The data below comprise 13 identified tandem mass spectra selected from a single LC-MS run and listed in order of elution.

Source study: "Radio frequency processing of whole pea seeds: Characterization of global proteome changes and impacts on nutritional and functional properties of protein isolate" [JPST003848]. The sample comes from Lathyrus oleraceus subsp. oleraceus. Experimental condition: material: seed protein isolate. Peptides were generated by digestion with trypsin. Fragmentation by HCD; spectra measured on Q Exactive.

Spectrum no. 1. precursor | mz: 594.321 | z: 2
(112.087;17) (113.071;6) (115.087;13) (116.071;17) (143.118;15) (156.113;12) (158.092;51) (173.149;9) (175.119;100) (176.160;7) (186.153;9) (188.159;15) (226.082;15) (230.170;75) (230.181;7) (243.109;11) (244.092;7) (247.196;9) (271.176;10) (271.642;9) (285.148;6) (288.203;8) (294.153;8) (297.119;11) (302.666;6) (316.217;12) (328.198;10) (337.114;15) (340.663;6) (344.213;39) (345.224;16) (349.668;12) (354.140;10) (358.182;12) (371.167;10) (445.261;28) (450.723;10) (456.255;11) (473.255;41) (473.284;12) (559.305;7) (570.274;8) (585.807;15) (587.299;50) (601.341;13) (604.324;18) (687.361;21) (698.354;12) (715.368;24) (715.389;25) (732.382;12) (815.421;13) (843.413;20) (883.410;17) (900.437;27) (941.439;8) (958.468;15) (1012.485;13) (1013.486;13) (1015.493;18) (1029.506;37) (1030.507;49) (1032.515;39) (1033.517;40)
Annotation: 175.119 (y1), 230.170 (tag ion), 158.092 (y1-NH3), 587.299 (b3), 473.255 (b2), 344.213 (b1), 445.261 (a2), 900.437 (b6), 715.389 (y6), 843.413 (b5), 883.410 (b6-NH3), 112.087 (imm(R-NH3)), 345.224 (y3), 585.807 (precursor-NH3^2), 226.082 (internal EN-H2O), 601.341 (y5), 815.421 (a5), 473.284 (y4), 316.217 (a1), 698.354 (y6-NH3), 243.109 (internal NQ), 456.255 (y4-NH3), 271.176 (y2-NH3), 328.198 (y3-NH3), 371.167 (internal NQQ), 288.203 (y2), 570.274 (b3-NH3), 559.305 (a3), 244.092 (internal EN)
Possible sequences:
1. [TMT6plex]-NENQQGLR | 0.99

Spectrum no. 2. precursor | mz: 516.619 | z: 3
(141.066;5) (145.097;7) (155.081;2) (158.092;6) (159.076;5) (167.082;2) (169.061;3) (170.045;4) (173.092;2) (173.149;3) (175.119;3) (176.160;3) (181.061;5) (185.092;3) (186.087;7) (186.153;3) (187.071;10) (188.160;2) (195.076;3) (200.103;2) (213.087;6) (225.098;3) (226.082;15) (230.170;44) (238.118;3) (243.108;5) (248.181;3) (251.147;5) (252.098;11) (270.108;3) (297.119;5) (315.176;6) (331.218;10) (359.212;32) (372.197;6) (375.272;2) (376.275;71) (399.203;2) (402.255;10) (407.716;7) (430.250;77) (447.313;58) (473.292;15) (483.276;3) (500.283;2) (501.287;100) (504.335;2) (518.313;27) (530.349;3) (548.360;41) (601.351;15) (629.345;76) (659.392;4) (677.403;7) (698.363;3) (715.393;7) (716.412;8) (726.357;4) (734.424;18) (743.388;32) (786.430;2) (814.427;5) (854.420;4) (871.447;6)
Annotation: 501.287 (b3), 430.250 (b2), 629.345 (b4), 376.275 (y1), 447.313 (y2), 230.170 (tag ion), 548.360 (y3), 743.388 (b5), 359.212 (b1), 734.424 (y5), 601.351 (a4), 473.292 (a3), 187.071 (internal GE), 331.218 (a1), 402.255 (a2), 716.412 (y5-H2O), 186.087 (internal NA), 715.393 (a5), 145.097 (internal TA-CO), 677.403 (y4), 158.092 (internal NA-CO), 871.447 (b7), 159.076 (internal GE-CO), 814.427 (b6), 243.108 (internal QN), 659.392 (y4-H2O), 854.420 (b7-NH3), 726.357 (b5-NH3), 483.276 (b3-H2O), 530.349 (y3-H2O), 169.061 (internal GE-H2O), 200.103 (internal AQ), 786.430 (a6), 155.081 (internal TA-H2O), 173.092 (internal TA)
Possible sequences:
1. [TMT6plex]-EAAQNAGETAK[TMT6plex] | 0.99

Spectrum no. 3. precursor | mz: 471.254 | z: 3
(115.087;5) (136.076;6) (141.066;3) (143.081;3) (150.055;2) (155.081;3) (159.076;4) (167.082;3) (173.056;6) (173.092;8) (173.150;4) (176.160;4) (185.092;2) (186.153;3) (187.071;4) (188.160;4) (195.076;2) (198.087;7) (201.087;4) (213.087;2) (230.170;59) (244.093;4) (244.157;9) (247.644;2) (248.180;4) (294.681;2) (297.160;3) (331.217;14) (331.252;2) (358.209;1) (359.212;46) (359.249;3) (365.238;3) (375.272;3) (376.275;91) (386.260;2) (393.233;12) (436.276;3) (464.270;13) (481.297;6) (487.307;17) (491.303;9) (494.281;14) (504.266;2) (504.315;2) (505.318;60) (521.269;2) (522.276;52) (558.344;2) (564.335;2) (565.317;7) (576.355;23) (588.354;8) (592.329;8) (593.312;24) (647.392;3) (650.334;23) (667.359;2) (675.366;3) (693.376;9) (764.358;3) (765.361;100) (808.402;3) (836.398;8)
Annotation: 765.361 (b5), 376.275 (y1), 505.318 (y2), 230.170 (tag ion), 522.276 (b2), 359.212 (b1), 593.312 (b3), 650.334 (b4), 576.355 (y3), 487.307 (y2-H2O), 331.217 (a1), 494.281 (a2), 244.157 (y2-H2O^2), 836.398 (b6), 173.092 (internal AE-CO), 565.317 (a3), 173.056 (internal GD), 136.076 (imm(Y)), 115.087 (internal AA-CO), 244.093 (internal AGD), 159.076 (internal DA-CO), 201.087 (internal AE), 187.071 (internal DA), 143.081 (internal AA), 647.392 (y4), 808.402 (a6), 359.249 (y1-NH3), 504.266 (b2-H2O), 558.344 (y3-H2O)
Possible sequences:
1. [TMT6plex]-EYAGDAAEK[TMT6plex] | 0.99

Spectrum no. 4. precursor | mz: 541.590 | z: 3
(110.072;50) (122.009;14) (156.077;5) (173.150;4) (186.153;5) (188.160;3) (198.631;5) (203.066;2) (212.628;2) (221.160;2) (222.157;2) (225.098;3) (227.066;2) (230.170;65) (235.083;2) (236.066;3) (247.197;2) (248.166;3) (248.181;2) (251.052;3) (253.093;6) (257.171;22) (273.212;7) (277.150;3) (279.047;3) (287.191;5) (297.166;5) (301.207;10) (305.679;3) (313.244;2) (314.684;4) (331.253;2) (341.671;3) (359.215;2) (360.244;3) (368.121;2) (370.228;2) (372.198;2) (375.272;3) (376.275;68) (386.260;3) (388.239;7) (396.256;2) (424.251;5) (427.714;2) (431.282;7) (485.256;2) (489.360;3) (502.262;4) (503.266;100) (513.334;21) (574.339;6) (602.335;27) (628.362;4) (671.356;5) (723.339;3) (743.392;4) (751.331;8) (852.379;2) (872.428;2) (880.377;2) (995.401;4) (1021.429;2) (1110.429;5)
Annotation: 503.266 (b3), 376.275 (y1), 230.170 (tag ion), 110.072 (imm(H)), 602.335 (b4), 257.171 (y2^2), 513.334 (y2), 301.207 (b1), 751.331 (b5), 273.212 (a1), 388.239 (b2), 253.093 (internal DH), 574.339 (a4), 1110.429 (b8), 314.684 (y3^2), 628.362 (y3), 995.401 (b7), 743.392 (y4), 225.098 (internal DH-CO), 305.679 (y3-H2O^2), 723.339 (a5), 360.244 (a2), 251.052 (internal C[+45.9877]E-CO), 279.047 (internal C[+45.9877]E), 1021.429 (y6), 372.198 (y4^2), 485.256 (b3-H2O), 880.377 (b6), 203.066 (internal SD), 370.228 (b2-H2O), 427.714 (y5-H2O^2), 872.428 (y5), 368.121 (internal DDH), 852.379 (a6)
Possible sequences:
1. [+229.1629]-ASDVC[+45.9877]EDDHK[+229.1629] | 0.90

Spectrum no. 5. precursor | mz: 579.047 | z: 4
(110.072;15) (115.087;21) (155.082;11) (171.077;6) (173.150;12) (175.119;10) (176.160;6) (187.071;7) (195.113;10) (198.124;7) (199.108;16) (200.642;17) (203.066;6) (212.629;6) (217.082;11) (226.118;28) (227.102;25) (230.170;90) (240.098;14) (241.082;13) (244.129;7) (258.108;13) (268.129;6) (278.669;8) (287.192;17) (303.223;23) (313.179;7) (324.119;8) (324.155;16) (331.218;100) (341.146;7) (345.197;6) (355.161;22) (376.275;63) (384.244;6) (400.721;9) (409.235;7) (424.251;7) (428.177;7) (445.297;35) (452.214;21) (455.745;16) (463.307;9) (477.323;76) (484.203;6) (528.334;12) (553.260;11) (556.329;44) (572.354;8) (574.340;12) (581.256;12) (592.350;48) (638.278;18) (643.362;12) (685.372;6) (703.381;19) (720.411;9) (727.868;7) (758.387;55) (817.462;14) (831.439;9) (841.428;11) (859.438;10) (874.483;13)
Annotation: 331.218 (b1), 230.170 (tag ion), 477.323 (y2), 376.275 (y1), 758.387 (b5), 592.350 (y3), 556.329 (b3), 226.118 (internal PQ), 227.102 (internal PE), 303.223 (a1), 355.161 (internal PEQ), 452.214 (internal PPEQ), 703.381 (y4-NH3), 638.278 (internal PPEQEG), 199.108 (internal TP), 324.155 (internal PPE), 240.098 (internal EQ-H2O), 817.462 (y5), 258.108 (internal EQ), 874.483 (y6), 643.362 (b4), 528.334 (a3), 581.256 (internal PPEQE), 574.340 (y3-H2O), 155.082 (internal GP), 217.082 (internal DT), 841.428 (b6-H2O), 859.438 (b6), 195.113 (internal PP), 831.439 (a6), 720.411 (y4), 400.721 (y5-NH3^2), 428.177 (internal PQSD), 198.124 (internal PQ-CO), 409.235 (y5^2), 187.071 (internal EG), 727.868 (y11^2), 341.146 (internal PQD), 203.066 (internal SD), 484.203 (internal PEQE)
Possible sequences:
1. [TMT6plex]-TPQSDTPPEQEGPQDTK[TMT6plex] | 0.99

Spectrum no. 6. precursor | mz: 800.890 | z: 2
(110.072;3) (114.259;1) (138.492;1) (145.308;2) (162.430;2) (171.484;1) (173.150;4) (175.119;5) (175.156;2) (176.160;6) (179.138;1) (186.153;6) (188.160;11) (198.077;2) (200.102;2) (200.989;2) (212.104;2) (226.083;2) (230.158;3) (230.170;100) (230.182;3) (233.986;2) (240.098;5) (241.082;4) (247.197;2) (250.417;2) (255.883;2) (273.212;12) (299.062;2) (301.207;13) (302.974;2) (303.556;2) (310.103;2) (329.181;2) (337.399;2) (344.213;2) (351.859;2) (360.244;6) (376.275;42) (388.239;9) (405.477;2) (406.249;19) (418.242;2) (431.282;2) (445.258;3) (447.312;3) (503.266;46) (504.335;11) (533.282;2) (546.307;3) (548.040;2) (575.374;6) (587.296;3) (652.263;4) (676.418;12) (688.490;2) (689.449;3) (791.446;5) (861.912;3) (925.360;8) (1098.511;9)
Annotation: 230.170 (tag ion), 503.266 (b3), 376.275 (y1), 301.207 (b1), 273.212 (a1), 676.418 (y4), 504.335 (y2), 1098.511 (y8), 388.239 (b2), 925.360 (b7), 575.374 (y3), 360.244 (a2), 791.446 (y5), 652.263 (b4), 200.102 (internal AQ)
Possible sequences:
1. [+229.1629]-ASDC[+45.9877]ASDTAQK[+229.1629] | 0.90

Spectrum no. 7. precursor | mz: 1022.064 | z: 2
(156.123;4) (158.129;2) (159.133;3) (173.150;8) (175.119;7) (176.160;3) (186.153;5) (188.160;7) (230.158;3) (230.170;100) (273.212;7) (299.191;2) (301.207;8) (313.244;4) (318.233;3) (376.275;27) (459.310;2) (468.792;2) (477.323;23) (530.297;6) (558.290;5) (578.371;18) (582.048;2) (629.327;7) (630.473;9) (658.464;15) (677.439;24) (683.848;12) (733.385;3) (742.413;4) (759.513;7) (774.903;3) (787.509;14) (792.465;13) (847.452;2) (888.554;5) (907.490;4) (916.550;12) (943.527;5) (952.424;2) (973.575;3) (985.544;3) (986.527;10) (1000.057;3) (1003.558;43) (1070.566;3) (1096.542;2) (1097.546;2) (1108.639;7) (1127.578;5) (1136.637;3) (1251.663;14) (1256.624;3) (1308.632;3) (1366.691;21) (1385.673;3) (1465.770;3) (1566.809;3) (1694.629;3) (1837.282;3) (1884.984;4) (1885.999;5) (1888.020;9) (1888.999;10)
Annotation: 230.170 (tag ion), 376.275 (y1), 677.439 (y4), 477.323 (y2), 1366.691 (b8), 578.371 (y3), 658.464 (b2), 1251.663 (b7), 787.509 (b3), 792.465 (y5), 683.848 (b8^2), 916.550 (b4), 630.473 (a2), 301.207 (b1), 273.212 (a1), 1108.639 (a6), 759.513 (a3), 888.554 (a4), 1127.578 (y8), 907.490 (y6), 973.575 (b5), 733.385 (b9^2), 1465.770 (b9), 1136.637 (b6), 1385.673 (y10), 1566.809 (b10), 774.903 (b10-H2O^2), 1256.624 (y9), 1070.566 (y7), 459.310 (y2-H2O)
Possible sequences:
1. [TMT6plex]-AK[TMT6plex]EEGYDDVTTK[TMT6plex] | 0.99

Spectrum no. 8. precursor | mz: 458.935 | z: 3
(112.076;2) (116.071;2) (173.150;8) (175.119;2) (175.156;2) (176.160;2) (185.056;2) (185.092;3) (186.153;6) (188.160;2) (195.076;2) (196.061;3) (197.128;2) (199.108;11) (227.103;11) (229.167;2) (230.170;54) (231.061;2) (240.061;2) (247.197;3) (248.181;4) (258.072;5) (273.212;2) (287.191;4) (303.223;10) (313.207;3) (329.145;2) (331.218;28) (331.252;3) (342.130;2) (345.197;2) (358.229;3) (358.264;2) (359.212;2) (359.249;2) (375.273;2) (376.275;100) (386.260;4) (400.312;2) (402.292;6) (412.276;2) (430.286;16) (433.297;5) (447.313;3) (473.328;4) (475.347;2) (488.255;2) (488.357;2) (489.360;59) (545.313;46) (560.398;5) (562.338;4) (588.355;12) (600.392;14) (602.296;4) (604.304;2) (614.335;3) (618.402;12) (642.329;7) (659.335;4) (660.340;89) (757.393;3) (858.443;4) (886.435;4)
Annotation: 376.275 (y1), 660.340 (b4), 489.360 (y2), 230.170 (tag ion), 545.313 (b3), 331.218 (b1), 430.286 (b2), 600.392 (y3-H2O), 618.402 (y3), 227.103 (internal PE), 199.108 (internal PE-CO), 303.223 (a1), 642.329 (b4-H2O), 402.292 (a2), 886.435 (b6), 858.443 (a6), 358.229 (y4^2), 757.393 (b5), 412.276 (b2-H2O), 231.061 (internal DD), 359.249 (y1-NH3), 342.130 (internal DPE), 358.264 (y1-H2O)
Possible sequences:
1. [TMT6plex]-TVDDPEIK[TMT6plex] | 0.99

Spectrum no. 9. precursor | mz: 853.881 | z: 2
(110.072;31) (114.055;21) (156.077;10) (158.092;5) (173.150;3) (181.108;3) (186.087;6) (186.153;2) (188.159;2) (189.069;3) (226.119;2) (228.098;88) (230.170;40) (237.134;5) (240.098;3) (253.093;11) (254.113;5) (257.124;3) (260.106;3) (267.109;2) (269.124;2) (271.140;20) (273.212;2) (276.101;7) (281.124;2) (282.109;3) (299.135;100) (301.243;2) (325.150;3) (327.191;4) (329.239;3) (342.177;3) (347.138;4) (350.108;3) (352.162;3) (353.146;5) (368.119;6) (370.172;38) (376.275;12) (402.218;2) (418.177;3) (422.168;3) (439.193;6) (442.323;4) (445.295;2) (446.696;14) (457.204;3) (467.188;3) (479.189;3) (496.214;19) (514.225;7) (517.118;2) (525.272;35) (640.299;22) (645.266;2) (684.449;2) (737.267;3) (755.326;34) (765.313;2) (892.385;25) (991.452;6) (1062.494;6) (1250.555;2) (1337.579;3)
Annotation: 299.135 (b3), 228.098 (b2), 230.170 (tag ion), 370.172 (b4), 525.272 (y2), 755.326 (y4), 110.072 (imm(H)), 892.385 (y5), 640.299 (y3), 114.055 (b1), 271.140 (a3), 496.214 (b6-H2O), 376.275 (y1), 253.093 (internal HD), 276.101 (internal SGM), 514.225 (b6), 439.193 (b5-H2O), 1062.494 (y7), 368.119 (internal HDD), 186.087 (internal NA), 991.452 (y6), 353.146 (b4-NH3), 158.092 (internal NA-CO), 237.134 (internal VH), 347.138 (internal ASGM), 282.109 (b3-NH3), 260.106 (internal GMA), 352.162 (b4-H2O), 1337.579 (y10), 457.204 (b5), 257.124 (internal NAA), 189.069 (internal GM), 342.177 (a4), 467.188 (internal VHDD), 1250.555 (y9), 645.266 (b7), 281.124 (b3-H2O), 517.118 (internal HDDC[+45.9877])
Possible sequences:
1. [+42.0106]-ANAASGMAVHDDC[+45.9877]K[+229.1629] | 0.90

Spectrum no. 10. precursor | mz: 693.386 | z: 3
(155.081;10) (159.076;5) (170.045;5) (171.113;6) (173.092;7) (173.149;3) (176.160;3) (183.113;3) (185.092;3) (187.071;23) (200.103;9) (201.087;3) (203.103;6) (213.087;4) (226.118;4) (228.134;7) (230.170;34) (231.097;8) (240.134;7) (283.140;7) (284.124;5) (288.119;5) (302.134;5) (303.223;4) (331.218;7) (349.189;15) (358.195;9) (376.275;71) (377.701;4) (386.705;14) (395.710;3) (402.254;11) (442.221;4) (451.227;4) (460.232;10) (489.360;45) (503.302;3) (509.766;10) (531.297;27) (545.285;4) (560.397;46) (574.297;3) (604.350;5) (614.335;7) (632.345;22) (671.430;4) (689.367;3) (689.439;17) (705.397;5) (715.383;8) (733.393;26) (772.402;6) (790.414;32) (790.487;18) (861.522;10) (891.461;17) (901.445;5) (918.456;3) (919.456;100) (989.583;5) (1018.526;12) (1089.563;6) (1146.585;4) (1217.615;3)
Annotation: 919.456 (b7), 376.275 (y1), 560.397 (y3), 489.360 (y2), 230.170 (tag ion), 790.414 (b6), 531.297 (b3), 733.393 (b5), 187.071 (internal GE), 632.345 (b4), 790.487 (y5), 689.439 (y4), 891.461 (a7), 1018.526 (b8), 402.254 (b2), 861.522 (y6), 155.081 (internal AT-H2O), 200.103 (internal AGA), 231.097 (internal ET), 715.383 (b5-H2O), 331.218 (b1), 614.335 (b4-H2O), 228.134 (internal VAG), 173.092 (internal AT), 772.402 (b6-H2O), 203.103 (internal TT), 1089.563 (b9), 171.113 (internal VA), 284.124 (internal AET-H2O), 302.134 (internal AET), 989.583 (y8), 288.119 (internal TGE), 901.445 (b7-H2O), 604.350 (a4), 159.076 (internal TG), 705.397 (a5), 1146.585 (b10), 213.087 (internal ET-H2O), 671.430 (y4-H2O), 303.223 (a1), 185.092 (internal TT-H2O), 503.302 (a3), 201.087 (internal AE), 1217.615 (b11)
Possible sequences:
1. [TMT6plex]-TAETTGEVAGAATEALK[TMT6plex] | 0.99

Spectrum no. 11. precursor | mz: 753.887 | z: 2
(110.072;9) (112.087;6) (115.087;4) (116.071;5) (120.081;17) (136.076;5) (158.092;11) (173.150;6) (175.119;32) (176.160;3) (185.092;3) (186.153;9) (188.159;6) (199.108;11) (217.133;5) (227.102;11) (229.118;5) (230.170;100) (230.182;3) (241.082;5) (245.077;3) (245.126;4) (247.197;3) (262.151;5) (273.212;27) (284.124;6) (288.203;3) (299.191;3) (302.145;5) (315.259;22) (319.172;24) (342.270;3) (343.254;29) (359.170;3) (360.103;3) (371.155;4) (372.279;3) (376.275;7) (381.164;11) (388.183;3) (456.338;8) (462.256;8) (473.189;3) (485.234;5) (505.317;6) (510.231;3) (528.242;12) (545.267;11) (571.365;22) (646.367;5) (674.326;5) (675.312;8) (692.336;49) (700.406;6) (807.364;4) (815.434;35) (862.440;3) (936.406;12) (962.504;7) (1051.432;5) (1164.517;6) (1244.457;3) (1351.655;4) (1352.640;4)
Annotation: 230.170 (tag ion), 692.336 (y6), 815.434 (b5), 175.119 (y1), 343.254 (b1), 319.172 (y3), 315.259 (a1), 571.365 (b3), 120.081 (imm(F)), 528.242 (y5-NH3), 936.406 (y8), 158.092 (y1-NH3), 227.102 (internal PE), 199.108 (internal PE-CO), 545.267 (y5), 456.338 (b2), 675.312 (y6-NH3), 962.504 (b6), 284.124 (internal PEG), 1164.517 (y10), 112.087 (imm(R-NH3)), 700.406 (b4), 262.151 (y2), 1051.432 (y9), 674.326 (y6-H2O), 229.118 (internal LD), 302.145 (y3-NH3), 807.364 (y7), 245.126 (y2-NH3), 371.155 (internal PEGS), 360.103 (internal DED), 245.077 (internal DE), 473.189 (internal LDED)
Possible sequences:
1. [TMT6plex]-ILDEDFPEGSR | 0.99

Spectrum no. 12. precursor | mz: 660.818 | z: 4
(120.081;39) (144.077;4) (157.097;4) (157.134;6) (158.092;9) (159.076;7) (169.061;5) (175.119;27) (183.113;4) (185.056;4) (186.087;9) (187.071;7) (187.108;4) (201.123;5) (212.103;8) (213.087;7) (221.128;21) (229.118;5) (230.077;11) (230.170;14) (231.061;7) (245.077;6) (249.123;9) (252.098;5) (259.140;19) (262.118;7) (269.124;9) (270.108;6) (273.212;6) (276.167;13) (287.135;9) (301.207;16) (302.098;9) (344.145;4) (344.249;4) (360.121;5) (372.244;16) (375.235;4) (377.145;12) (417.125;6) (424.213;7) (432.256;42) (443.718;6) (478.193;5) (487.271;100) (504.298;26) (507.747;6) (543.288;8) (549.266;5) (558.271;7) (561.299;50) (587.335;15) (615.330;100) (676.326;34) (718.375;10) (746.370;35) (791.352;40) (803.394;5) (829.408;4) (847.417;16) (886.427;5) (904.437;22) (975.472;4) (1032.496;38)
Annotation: 615.330 (b4), 487.271 (b3), 561.299 (y5), 432.256 (y4), 791.352 (y7), 120.081 (imm(F)), 1032.496 (b8), 746.370 (b5), 676.326 (y6), 175.119 (y1), 904.437 (b7), 221.128 (internal TF-CO), 259.140 (y2-NH3), 847.417 (b6), 301.207 (b1), 372.244 (b2), 587.335 (a4), 230.170 (tag ion), 276.167 (y2), 377.145 (internal FND), 230.077 (internal ND), 718.375 (a5), 269.124 (internal TGQ-H2O), 302.098 (internal DEG), 287.135 (internal TGQ), 186.087 (internal GQ), 158.092 (y1-NH3), 249.123 (internal TF), 543.288 (y5-H2O), 231.061 (internal DD), 187.071 (internal AD), 262.118 (internal FN), 159.076 (internal TG), 417.125 (internal DDEG), 245.077 (internal DE), 443.718 (y8-H2O^2), 273.212 (a1), 507.747 (y10-H2O^2), 478.193 (internal TFND), 201.123 (internal VT), 886.427 (b7-H2O), 229.118 (internal LD), 975.472 (y9), 157.097 (internal VG), 183.113 (internal VT-H2O), 829.408 (b6-H2O), 344.249 (a2), 375.235 (y3), 344.145 (internal LDD)
Possible sequences:
1. [TMT6plex]-AADQMTGQTFNDVGALDDEGVTR | 0.99

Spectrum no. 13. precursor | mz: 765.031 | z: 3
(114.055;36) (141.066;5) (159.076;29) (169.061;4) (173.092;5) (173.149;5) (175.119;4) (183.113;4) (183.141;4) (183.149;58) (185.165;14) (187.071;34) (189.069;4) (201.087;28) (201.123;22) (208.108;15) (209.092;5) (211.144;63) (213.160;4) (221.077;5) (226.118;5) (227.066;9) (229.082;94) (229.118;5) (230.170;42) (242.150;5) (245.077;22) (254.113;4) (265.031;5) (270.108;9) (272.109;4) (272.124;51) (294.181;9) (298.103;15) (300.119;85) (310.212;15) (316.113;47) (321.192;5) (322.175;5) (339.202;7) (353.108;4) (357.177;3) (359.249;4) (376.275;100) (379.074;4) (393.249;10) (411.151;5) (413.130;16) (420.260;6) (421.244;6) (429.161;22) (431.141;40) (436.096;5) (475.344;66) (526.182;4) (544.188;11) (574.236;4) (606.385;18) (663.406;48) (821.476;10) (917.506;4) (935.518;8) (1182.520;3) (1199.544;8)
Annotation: 376.275 (y1), 229.082 (b2), 300.119 (b3), 475.344 (y2), 211.144 (internal PL), 183.149 (internal PL-CO), 272.124 (a3), 663.406 (y4), 316.113 (internal DAE), 230.170 (tag ion), 431.141 (internal DAED), 114.055 (b1), 187.071 (internal DA), 159.076 (internal GT), 201.087 (a2), 201.123 (internal DI-CO), 429.161 (b4), 245.077 (internal ED), 606.385 (y3), 310.212 (internal PLV), 298.103 (internal DAE-H2O), 185.165 (internal LV-CO), 544.188 (b5), 821.476 (y6), 227.066 (internal ED-H2O), 935.518 (y7), 1199.544 (y9), 339.202 (internal IQP), 242.150 (internal IQ), 226.118 (internal QP), 265.031 (internal C[+45.9877]D), 229.118 (internal DI), 411.151 (b4-H2O), 141.066 (internal GT-H2O), 436.096 (internal C[+45.9877]DNG), 213.160 (internal LV), 526.182 (b5-H2O), 574.236 (internal PLVC[+45.9877]D), 917.506 (y7-H2O), 359.249 (y1-NH3), 189.069 (internal GM), 379.074 (internal C[+45.9877]DN), 357.177 (internal DIQ), 1182.520 (y9-NH3)
Possible sequences:
1. [+42.0106]-ADAEDIQPLVC[+45.9877]DNGTGMVK[+229.1629] | 0.90